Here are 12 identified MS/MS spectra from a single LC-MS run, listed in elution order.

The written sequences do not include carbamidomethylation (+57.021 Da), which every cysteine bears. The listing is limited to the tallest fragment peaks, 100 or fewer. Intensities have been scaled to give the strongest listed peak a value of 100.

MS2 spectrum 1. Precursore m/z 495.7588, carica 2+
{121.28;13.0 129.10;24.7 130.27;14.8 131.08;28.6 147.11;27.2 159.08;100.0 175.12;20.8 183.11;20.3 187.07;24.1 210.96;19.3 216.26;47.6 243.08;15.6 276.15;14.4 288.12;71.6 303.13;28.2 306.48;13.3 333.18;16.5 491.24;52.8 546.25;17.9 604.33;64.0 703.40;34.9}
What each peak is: y1 +K = 147.11 | y2 +E = 276.15 | y3 +G = 333.18 | y5 +GT = 491.24 | y6 +L = 604.33 | y7 +V = 703.40 | b2 +TG = 159.08 | b3 +E = 288.12 | y1-H2O = 129.10 | a2 = 131.08 | internal-GE = 187.07
Sequences that fit:
1. TGEVLGTGEK 0.99

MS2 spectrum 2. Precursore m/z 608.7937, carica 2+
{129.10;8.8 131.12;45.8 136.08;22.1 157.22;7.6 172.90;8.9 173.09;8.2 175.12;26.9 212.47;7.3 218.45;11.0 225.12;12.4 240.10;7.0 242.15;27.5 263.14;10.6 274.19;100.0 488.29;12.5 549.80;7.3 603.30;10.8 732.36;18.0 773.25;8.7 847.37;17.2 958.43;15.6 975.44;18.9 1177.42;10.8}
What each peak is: y1 +R = 175.12 | y2 +V = 274.19 | y4 +VD = 488.29 | y5 +D = 603.30 | y6 +E = 732.36 | y7 +D = 847.37 | y8 +Q = 975.44 | b2 +LQ = 242.15 | y8-NH3 = 958.43 | b2-NH3 = 225.12
Sequences that fit:
1. LQQDEDVDVR 0.99

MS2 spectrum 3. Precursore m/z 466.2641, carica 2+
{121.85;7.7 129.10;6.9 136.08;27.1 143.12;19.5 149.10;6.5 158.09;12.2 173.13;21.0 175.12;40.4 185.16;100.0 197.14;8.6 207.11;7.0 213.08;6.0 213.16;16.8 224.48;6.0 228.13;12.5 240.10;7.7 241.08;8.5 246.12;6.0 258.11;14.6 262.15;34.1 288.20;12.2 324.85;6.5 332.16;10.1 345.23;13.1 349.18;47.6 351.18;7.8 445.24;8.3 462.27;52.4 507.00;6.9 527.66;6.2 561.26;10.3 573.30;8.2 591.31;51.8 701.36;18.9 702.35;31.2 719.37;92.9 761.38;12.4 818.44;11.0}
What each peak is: y1 +R = 175.12 | y2 +S = 262.15 | y3 +S = 349.18 | y4 +I = 462.27 | y5 +E = 591.31 | y6 +Q = 719.37 | y7 +V = 818.44 | b2 +LV = 213.16 | y1-NH3 = 158.09 | y3-NH3 = 332.16 | y4-NH3 = 445.24 | y5-H2O = 573.30 | y6-H2O = 701.36 | y6-H2O^2+ = 351.18 | a2 = 185.16 | internal-VQ = 228.13 | internal-QE-H2O = 240.10 | internal-QE = 258.11
Sequences that fit:
1. LVQEISSR 0.99

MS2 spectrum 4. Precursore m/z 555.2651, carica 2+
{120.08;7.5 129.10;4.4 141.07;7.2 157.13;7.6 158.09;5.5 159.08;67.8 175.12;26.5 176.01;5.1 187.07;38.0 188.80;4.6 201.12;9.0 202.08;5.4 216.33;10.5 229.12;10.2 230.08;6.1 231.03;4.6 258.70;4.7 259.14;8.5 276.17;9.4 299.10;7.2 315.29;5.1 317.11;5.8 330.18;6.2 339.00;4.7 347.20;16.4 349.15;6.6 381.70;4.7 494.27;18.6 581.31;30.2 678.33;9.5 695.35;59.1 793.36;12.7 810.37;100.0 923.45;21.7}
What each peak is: y1 +R = 175.12 | y2 +T = 276.17 | y3 +A = 347.20 | y4 +F = 494.27 | y5 +S = 581.31 | y6 +N = 695.35 | y7 +D = 810.37 | y8 +I = 923.45 | b2 +DA = 187.07 | y1-NH3 = 158.09 | y2-NH3 = 259.14 | y3-NH3 = 330.18 | y6-NH3 = 678.33 | y7-NH3 = 793.36 | a2 = 159.08 | internal-ID-CO = 201.12 | internal-ID = 229.12 | internal-DN = 230.08 | internal-NSF = 349.15 | Imm-F = 120.08
Sequences that fit:
1. DAIDNSFATR 0.99

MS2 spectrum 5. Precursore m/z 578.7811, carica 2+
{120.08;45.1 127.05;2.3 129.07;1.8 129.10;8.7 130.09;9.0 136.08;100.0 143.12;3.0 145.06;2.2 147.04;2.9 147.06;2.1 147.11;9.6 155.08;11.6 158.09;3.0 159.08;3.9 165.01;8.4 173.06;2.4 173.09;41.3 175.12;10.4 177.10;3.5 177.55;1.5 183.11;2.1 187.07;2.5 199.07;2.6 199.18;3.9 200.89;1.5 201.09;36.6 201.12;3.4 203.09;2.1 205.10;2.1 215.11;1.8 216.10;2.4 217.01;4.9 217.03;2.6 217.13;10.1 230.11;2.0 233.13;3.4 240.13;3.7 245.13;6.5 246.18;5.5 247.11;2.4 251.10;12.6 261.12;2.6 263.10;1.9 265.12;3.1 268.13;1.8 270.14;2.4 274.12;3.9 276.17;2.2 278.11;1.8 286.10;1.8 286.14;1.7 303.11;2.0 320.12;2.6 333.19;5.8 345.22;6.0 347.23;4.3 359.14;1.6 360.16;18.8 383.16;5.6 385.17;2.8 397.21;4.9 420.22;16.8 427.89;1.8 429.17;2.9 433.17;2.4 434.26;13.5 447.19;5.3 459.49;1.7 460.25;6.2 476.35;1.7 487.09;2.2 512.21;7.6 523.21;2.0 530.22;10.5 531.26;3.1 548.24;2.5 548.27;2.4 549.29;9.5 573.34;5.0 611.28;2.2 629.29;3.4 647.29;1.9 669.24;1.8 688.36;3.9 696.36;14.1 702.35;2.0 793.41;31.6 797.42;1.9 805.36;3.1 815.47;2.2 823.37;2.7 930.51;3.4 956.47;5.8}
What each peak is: y1 +K = 147.11 | y2 +V = 246.18 | y3 +T = 347.23 | y4 +S = 434.26 | y5 +D = 549.29 | y6 +F = 696.36 | y7 +P = 793.41 | y7^2+ = 397.21 | y8 +Y = 956.47 | b2 +AE = 201.09 | y1-H2O = 129.10 | y1-NH3 = 130.09 | a2 = 173.09 | internal-TV-H2O = 183.11 | internal-TV = 201.12 | internal-PF-CO = 217.13 | internal-YP-CO = 233.13 | internal-PF = 245.13 | internal-YP = 261.12 | internal-FD = 263.10 | internal-PFD = 360.16 | internal-PFDS = 447.19 | internal-PFDST = 548.24 | Imm-F = 120.08 | Imm-Y = 136.08
Sequences that fit:
1. AEYPFDSTVK 0.99

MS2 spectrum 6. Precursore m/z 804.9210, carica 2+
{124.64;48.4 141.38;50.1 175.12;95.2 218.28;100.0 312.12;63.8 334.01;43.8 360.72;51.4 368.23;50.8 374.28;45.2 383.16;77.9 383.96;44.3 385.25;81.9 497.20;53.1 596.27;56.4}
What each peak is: y1 +R = 175.12 | y3 +PL = 385.25 | b3 +[-17.0265]-QEA = 312.12 | b4 +A = 383.16 | b5 +N = 497.20 | b6 +V = 596.27 | y3-NH3 = 368.23
Sequences that fit:
1. [-17.0265]-QEAANVTEELRPLR 0.90

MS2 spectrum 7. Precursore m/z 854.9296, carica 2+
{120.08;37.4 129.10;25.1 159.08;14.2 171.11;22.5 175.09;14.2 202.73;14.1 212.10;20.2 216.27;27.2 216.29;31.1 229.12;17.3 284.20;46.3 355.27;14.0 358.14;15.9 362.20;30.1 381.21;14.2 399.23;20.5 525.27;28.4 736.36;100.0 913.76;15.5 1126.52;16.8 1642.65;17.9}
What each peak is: y3 +TNK = 362.20 | y4 +Y = 525.27 | y6 +PN = 736.36 | y9 +NFE = 1126.52 | b2 +LG = 171.11 | b3 +I = 284.20 | y1-H2O = 129.10 | internal-PN = 212.10 | internal-LD = 229.12 | internal-GILD = 399.23 | Imm-F = 120.08
Sequences that fit:
1. LGILDANFEPNYTNK 0.90

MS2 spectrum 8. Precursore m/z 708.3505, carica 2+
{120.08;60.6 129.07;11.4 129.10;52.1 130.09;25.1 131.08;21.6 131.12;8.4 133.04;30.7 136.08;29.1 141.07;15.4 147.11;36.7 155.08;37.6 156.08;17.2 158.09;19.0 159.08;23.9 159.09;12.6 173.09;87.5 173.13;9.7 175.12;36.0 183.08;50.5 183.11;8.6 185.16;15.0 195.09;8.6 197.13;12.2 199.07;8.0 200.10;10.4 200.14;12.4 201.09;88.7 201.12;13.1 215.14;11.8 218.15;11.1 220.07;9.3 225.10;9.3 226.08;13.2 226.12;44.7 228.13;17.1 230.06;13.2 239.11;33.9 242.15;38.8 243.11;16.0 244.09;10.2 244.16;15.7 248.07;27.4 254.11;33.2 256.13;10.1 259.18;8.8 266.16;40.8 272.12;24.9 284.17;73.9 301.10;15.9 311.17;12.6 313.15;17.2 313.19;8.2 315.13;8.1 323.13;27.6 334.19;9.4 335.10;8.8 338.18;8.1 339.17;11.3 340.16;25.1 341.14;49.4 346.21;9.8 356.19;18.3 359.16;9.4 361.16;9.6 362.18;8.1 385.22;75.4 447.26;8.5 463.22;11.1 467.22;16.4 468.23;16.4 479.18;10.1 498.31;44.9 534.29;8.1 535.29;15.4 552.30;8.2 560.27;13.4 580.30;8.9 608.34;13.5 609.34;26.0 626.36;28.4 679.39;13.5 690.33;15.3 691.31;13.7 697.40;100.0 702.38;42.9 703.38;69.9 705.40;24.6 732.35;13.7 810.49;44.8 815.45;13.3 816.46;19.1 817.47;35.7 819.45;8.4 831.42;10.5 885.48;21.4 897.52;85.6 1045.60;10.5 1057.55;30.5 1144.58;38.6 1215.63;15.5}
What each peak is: y1 +K = 147.11 | y2 +H = 284.17 | y3 +T = 385.22 | y4 +L = 498.31 | y5 +Q = 626.36 | y6 +A = 697.40 | y7 +L = 810.49 | y8 +S = 897.52 | y9 +C = 1057.55 | y10 +S = 1144.58 | y11 +A = 1215.63 | b2 +EA = 201.09 | b3 +A = 272.12 | b4 +S = 359.16 | y1-H2O = 129.10 | y1-NH3 = 130.09 | y2-H2O = 266.16 | y5-NH3 = 609.34 | y6-H2O = 679.39 | b2-H2O = 183.08 | b3-H2O = 254.11 | b4-H2O = 341.14 | a2 = 173.09 | internal-AS-CO = 131.08 | internal-AS-H2O = 141.07 | internal-AS = 159.08 | internal-SL-CO = 173.13 | internal-SL-H2O = 183.11 | internal-LT-H2O = 197.13 | internal-AQ = 200.10 | internal-SL = 201.12 | internal-LT = 215.14 | internal-SC-CO = 220.07 | internal-SC-H2O = 230.06 | internal-TH = 239.11 | internal-QL = 242.15 | internal-SC = 248.07 | internal-LAQ = 313.19 | internal-SCS = 335.10 | internal-CSL = 361.16 | Imm-C(cam) = 133.04
Sequences that fit:
1. EAASCSLAQLTHK 0.99

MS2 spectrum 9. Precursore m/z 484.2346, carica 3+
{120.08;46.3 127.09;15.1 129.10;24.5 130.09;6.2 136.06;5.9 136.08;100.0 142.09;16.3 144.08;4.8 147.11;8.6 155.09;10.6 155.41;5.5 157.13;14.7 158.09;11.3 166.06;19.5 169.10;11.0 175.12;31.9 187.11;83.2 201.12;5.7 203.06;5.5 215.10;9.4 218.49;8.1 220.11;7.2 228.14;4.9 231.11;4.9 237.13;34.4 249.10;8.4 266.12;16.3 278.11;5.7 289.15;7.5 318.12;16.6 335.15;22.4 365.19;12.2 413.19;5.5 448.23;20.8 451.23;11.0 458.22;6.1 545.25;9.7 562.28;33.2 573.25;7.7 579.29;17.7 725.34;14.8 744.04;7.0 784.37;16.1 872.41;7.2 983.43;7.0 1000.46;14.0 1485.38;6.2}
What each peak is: y1 +R = 175.12 | y2 +C = 335.15 | y3 +L = 448.23 | y4 +N = 562.28 | y5 +Y = 725.34 | y6 +F = 872.41 | y7 +Q = 1000.46 | b2 +DV = 215.10 | b4 +VH = 451.23 | b5 +Q = 579.29 | y1-NH3 = 158.09 | y2-NH3 = 318.12 | y4-NH3 = 545.25 | y7-NH3 = 983.43 | a2 = 187.11 | internal-NL = 228.14 | internal-VH = 237.13 | internal-HQ = 266.12 | internal-YN = 278.11 | internal-VHQ = 365.19 | internal-HQF = 413.19 | Imm-F = 120.08 | Imm-Y = 136.08
Sequences that fit:
1. DVVHQFYNLCR 0.99

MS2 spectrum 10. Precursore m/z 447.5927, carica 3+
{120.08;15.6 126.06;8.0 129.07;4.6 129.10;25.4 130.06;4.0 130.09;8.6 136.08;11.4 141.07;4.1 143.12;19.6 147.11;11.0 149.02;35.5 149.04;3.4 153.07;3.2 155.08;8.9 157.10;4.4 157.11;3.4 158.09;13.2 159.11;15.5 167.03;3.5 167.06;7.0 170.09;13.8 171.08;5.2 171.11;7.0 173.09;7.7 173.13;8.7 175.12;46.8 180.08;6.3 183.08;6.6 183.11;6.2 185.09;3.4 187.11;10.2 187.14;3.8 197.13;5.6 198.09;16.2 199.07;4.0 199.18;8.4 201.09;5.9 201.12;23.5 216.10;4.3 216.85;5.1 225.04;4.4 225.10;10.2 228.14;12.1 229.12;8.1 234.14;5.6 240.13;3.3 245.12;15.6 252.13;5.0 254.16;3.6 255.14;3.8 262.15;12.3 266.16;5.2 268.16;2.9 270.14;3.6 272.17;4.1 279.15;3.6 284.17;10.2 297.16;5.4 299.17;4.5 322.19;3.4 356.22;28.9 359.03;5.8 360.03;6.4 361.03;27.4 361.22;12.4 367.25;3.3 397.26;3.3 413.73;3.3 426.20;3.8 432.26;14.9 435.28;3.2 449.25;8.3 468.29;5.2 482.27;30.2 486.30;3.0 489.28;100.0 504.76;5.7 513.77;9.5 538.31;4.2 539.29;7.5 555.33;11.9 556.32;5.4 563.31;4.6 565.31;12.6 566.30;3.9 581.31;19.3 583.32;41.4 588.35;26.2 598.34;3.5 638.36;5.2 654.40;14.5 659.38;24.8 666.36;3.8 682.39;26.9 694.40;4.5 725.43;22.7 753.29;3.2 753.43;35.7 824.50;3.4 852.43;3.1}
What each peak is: y1 +R = 175.12 | y2 +S = 262.15 | y3 +V = 361.22 | y4 +A = 432.26 | y5 +G = 489.28 | y6 +V = 588.35 | y7 +A = 659.38 | b2 +RP = 254.16 | b3 +L = 367.25 | b4 +D = 482.27 | b5 +T = 583.32 | b6 +V = 682.39 | b7 +A = 753.43 | y1-H2O = 157.11 | y1-NH3 = 158.09 | y2-NH3 = 245.12 | b5-H2O = 565.31 | a5 = 555.33 | a6 = 654.40 | a7 = 725.43 | internal-AVG = 228.14 | internal-AVGA = 299.17
Sequences that fit:
1. RPLDTVAVGAVSR 0.99

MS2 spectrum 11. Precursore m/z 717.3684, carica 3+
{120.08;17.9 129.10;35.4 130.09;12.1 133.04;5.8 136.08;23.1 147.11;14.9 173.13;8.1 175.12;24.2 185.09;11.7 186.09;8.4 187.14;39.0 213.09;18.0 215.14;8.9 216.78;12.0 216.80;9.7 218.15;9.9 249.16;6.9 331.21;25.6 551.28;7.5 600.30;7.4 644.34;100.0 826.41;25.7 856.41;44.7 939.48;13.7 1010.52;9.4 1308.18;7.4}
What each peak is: y1 +R = 175.12 | y3 +VG = 331.21 | y6 +PTD = 644.34 | y8 +PD = 856.41 | b5 = 551.28 | b7 +FQ = 826.41 | b8 +L = 939.48 | b9 +A = 1010.52 | internal-PD-CO = 185.09 | internal-AGG = 186.09 | internal-PD = 213.09 | Imm-F = 120.08
Sequences that fit:
1. LPNPEFQLAAGGVPDPTDVGR 0.90

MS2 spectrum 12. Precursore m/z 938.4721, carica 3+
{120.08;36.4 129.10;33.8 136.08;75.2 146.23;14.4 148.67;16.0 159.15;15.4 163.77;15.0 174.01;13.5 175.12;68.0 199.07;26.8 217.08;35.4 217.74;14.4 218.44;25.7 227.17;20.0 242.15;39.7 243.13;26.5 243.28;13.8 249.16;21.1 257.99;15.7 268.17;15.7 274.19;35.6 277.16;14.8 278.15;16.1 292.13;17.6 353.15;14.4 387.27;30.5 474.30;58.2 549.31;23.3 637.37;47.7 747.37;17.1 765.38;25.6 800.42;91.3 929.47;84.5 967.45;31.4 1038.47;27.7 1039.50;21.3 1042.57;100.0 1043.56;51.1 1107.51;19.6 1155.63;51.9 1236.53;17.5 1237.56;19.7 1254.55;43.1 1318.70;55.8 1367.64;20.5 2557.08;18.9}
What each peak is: y1 +R = 175.12 | y2 +V = 274.19 | y3 +L = 387.27 | y4 +S = 474.30 | y5 +Y = 637.37 | y6 +Y = 800.42 | y7 +E = 929.47 | y8 +L = 1042.57 | y9 +L = 1155.63 | y10 +Y = 1318.70 | b5 = 549.31 | b7 +SE = 765.38 | b9 +SD = 967.45 | b10 +A = 1038.47 | b12 +SE = 1254.55 | b13 +L = 1367.64 | b7-H2O = 747.37 | b11-H2O = 1107.51 | b12-H2O = 1236.53 | internal-SE-H2O = 199.07 | internal-SE = 217.08 | internal-LL = 227.17 | internal-LQ = 242.15 | internal-EL = 243.13 | internal-YL-CO = 249.16 | internal-YL = 277.16 | internal-QY = 292.13 | Imm-Y = 136.08
Sequences that fit:
1. VLHAQSESDASELQYLLEYYSLVR 0.99

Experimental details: The sample analysed here came from Aspergillus fumigatus CEA10. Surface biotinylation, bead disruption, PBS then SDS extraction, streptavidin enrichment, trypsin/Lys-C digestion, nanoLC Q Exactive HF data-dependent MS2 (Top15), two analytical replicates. Digestion enzyme: trypsin. Instrument | Q Exactive HF.